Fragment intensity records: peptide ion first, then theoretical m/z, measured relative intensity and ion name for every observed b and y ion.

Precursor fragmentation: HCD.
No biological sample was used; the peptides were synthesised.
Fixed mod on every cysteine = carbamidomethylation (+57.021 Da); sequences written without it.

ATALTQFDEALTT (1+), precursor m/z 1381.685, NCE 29
244.1292|0.16 (b3)
357.2133|0.41 (b4)
458.2609|0.44 (b5)
586.3195|0.51 (b6)
733.3879|0.65 (b7)
848.4149|0.45 (b8)
977.4575|0.72 (b9)
1048.4945|1.00 (b10)
1161.5786|0.29 (b11)
1262.6263|0.20 (b12)

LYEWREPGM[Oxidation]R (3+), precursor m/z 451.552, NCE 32
175.1190|0.22 (y1)
277.1547|0.12 (b2)
381.1898|0.05 (y6^2)
474.2294|0.51 (y7^2)
476.2286|0.22 (y4)
538.7507|1.00 (y8^2)
605.2712|0.05 (y5)
620.2824|0.98 (y9^2)

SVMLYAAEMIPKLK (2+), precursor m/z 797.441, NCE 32
147.1128|0.06 (y1)
187.1077|0.30 (b2)
260.1969|0.09 (y2)
318.1482|0.62 (b3)
388.2918|0.03 (y3)
431.2323|0.21 (b4)
485.3446|1.00 (y4)
500.7966|0.02 (y9^2)
582.3283|0.05 (y10^2)
594.2956|0.03 (b5)
598.4286|0.10 (y5)
638.8703|0.02 (y11^2)
704.3906|0.07 (y12^2)
729.4691|0.15 (y6)
858.5117|0.20 (y7)
865.4124|0.05 (b8)
929.5488|0.39 (y8)
996.4529|0.04 (b9)
1000.5859|0.58 (y9)
1163.6493|0.55 (y10)
1276.7334|0.14 (y11)
1407.7738|0.07 (y12)

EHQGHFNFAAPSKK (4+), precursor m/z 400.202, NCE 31
147.1128|0.15 (y1)
230.1499|0.44 (y4^2)
265.6685|0.04 (y5^2)
267.1088|0.15 (b2)
275.2078|0.19 (y2)
295.1275|0.03 (b5^2)
362.2398|0.36 (y3)
368.6617|0.08 (b6^2)
395.1674|0.05 (b3)
425.6832|1.00 (b7^2)
459.2926|1.00 (y4)
499.2174|0.60 (b8^2)
530.3297|0.22 (y5)
534.7360|0.08 (b9^2)
589.2477|0.08 (b5)
601.3668|0.04 (y6)
736.3162|0.03 (b6)
850.3591|0.10 (b7)

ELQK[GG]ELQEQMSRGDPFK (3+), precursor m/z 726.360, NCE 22
147.1128|0.13 (y1)
243.1339|0.07 (b2)
294.1812|0.02 (y2)
371.1925|0.07 (b3)
391.2340|1.00 (y3)
469.2317|0.03 (y8^2)
533.2609|0.07 (y9^2)
597.7822|0.06 (y10^2)
613.3304|0.04 (b4)
661.8115|0.18 (y11^2)
718.3536|0.36 (y12^2)
742.3730|0.04 (b5)
782.8748|0.44 (y13^2)
807.8989|0.04 (b12^2)
855.4570|0.05 (b6)
893.9230|0.76 (b14^2)
903.9438|0.46 (y14^2)
967.9731|0.21 (y15^2)
1015.9836|0.05 (b16^2)

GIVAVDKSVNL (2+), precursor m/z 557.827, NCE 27
132.1019|0.19 (y1)
171.1128|0.24 (b2)
246.1448|0.34 (y2)
270.1812|0.58 (b3)
341.2183|0.44 (b4)
345.2133|0.03 (y3)
387.7214|0.02 (y7^2)
423.2400|0.03 (y8^2)
432.2453|0.02 (y4)
440.2867|0.12 (b5)
472.7742|0.03 (y9^2)
492.2797|0.12 (b10^2)
555.3137|0.03 (b6)
560.3402|0.09 (y5)
675.3672|0.55 (y6)
683.4086|0.03 (b7)
770.4407|0.10 (b8)
774.4356|0.73 (y7)
845.4727|1.00 (y8)
869.5091|0.20 (b9)
944.5411|0.08 (y9)
983.5520|0.12 (b10)

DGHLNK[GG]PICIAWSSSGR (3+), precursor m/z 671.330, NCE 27
175.1190|0.03 (y1)
310.1146|0.15 (b3)
319.1725|0.02 (y3)
340.1616|0.03 (y6^2)
390.1934|0.07 (b6^2)
406.2045|0.15 (y4)
423.1987|0.10 (b4)
438.7198|0.06 (b7^2)
493.2365|0.50 (y5)
495.2618|0.17 (b8^2)
512.2375|0.03 (y9^2)
537.2416|0.13 (b5)
575.2771|0.29 (b9^2)
617.3058|0.11 (y11^2)
631.8192|0.20 (b10^2)
667.3377|0.18 (b11^2)
679.3158|0.93 (y6)
738.3748|0.07 (y12^2)
750.3529|1.00 (y7)
760.3774|0.07 (b12^2)
779.3795|0.25 (b6)
863.4370|0.37 (y8)
876.4323|0.05 (b7)
989.5163|0.14 (b8)
1023.4677|0.43 (y9)
1149.5470|0.06 (b9)
1233.6045|0.09 (y11)
1333.6681|0.06 (b11)

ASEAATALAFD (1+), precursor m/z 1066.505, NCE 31
159.0764|0.09 (b2)
281.1132|0.37 (y2)
288.1190|0.81 (b3)
352.1503|0.14 (y3)
359.1561|0.95 (b4)
430.1932|0.70 (b5)
465.2344|0.07 (y4)
531.2409|0.74 (b6)
602.2780|1.00 (b7)
715.3621|0.74 (b8)
786.3992|0.30 (b9)

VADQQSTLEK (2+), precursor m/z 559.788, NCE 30
147.1128|0.13 (y1)
171.1128|0.40 (b2)
276.1554|0.10 (y2)
286.1397|0.12 (b3)
389.2395|0.07 (y3)
414.1983|0.07 (b4)
417.2218|0.03 (y7^2)
474.7353|0.06 (y8^2)
490.2871|0.11 (y4)
510.2538|0.07 (y9^2)
577.3192|0.40 (y5)
705.3777|0.37 (y6)
833.4363|0.23 (y7)
948.4633|1.00 (y8)
1019.5004|0.56 (y9)

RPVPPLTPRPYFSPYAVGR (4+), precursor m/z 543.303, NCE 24
201.6266|0.02 (y4^2)
225.6448|0.08 (b4^2)
232.1404|0.06 (y2)
254.1611|0.02 (b2)
274.1712|0.08 (b5^2)
330.7132|0.02 (b6^2)
331.2088|0.16 (y3)
331.6847|0.73 (y6^2)
353.2296|0.07 (b3)
375.2007|0.09 (y7^2)
381.2371|0.07 (b7^2)
402.2459|0.41 (y4)
450.2823|0.02 (b4)
503.6173|0.03 (b13^3)
565.3093|0.26 (y5)
606.6614|0.01 (y16^3)
637.8720|0.23 (b11^2)
660.4191|0.09 (b6)
662.3621|0.38 (y6)
705.3699|0.20 (y12^2)
711.4062|0.50 (b12^2)
749.3940|0.05 (y7)
754.9222|1.00 (b13^2)
761.4669|0.02 (b7)
812.4357|0.02 (y14^2)
860.9621|0.03 (y15^2)
884.9803|0.06 (b15^2)
920.4988|0.02 (b16^2)

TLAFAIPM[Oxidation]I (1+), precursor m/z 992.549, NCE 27
215.1390|0.02 (b2)
279.1373|0.04 (y2)
286.1761|0.03 (b3)
376.1901|1.00 (y3)
433.2445|0.04 (b4)
489.2741|0.05 (y4)
504.2816|0.19 (b5)
617.3657|0.07 (b6)

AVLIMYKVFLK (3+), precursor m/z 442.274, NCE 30
147.1128|0.23 (y1)
171.1128|0.41 (b2)
260.1969|0.09 (y2)
284.1969|0.04 (b3)
407.2653|0.16 (y3)
464.7699|0.35 (y7^2)
506.3337|0.13 (y4)
521.3119|0.28 (y8^2)
577.8539|0.42 (y9^2)
627.3881|0.06 (y10^2)
634.4286|0.20 (y5)
797.4920|0.48 (y6)
928.5325|1.00 (y7)
1041.6166|0.14 (y8)

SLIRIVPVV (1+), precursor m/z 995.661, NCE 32
201.1234|0.17 (b2)
314.2074|0.56 (y3)
413.2758|0.34 (y4)
470.3085|0.80 (b4)
583.3926|0.52 (b5)
682.4610|1.00 (y6)
878.5822|0.27 (b8)